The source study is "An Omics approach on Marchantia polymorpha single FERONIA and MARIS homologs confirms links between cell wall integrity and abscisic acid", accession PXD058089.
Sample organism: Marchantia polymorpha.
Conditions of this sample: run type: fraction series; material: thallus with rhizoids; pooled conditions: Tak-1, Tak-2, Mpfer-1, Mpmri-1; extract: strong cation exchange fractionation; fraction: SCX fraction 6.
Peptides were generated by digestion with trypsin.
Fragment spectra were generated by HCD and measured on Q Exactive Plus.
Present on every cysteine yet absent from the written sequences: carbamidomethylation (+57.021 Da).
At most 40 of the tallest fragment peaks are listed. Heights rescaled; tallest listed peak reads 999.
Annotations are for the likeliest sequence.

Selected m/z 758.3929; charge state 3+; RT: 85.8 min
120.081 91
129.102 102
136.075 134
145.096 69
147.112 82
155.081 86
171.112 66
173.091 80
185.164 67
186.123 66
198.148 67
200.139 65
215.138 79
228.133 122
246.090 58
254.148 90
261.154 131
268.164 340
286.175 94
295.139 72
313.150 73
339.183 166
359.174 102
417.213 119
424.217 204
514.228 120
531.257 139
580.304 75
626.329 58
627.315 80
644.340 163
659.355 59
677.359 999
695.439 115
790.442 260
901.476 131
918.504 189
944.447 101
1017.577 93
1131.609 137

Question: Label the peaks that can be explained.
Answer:
y1-H2O 129.102
Y immonium 136.075
a2 145.096
y1 147.112
b2-H2O 155.081
b2 173.091
internal NI-CO 200.139
internal TL 215.138
internal NI 228.133
internal MN 246.090
internal PGV 254.148
y2 261.154
b3-H2O 268.164
b3 286.175
internal NPT-H2O 295.139
internal NPT 313.150
y6²⁺ 339.183
internal LMN 359.174
b4 417.213
y3 424.217
b5-NH3 514.228
b5 531.257
y5 580.304
b6-H2O 626.329
b6-NH3 627.315
b6 644.340
y6 677.359
y7 790.442
y8-NH3 901.476
y8 918.504
b9 944.447
y9 1017.577
y10 1131.609

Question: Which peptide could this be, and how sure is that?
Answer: ATLMNIADNPTNVQLPGVYNK
How sure: confident
Close rivals: none

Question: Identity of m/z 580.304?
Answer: What appears at m/z 580.304 is y5, namely the last 5 residues (GVYNK), charge 1+.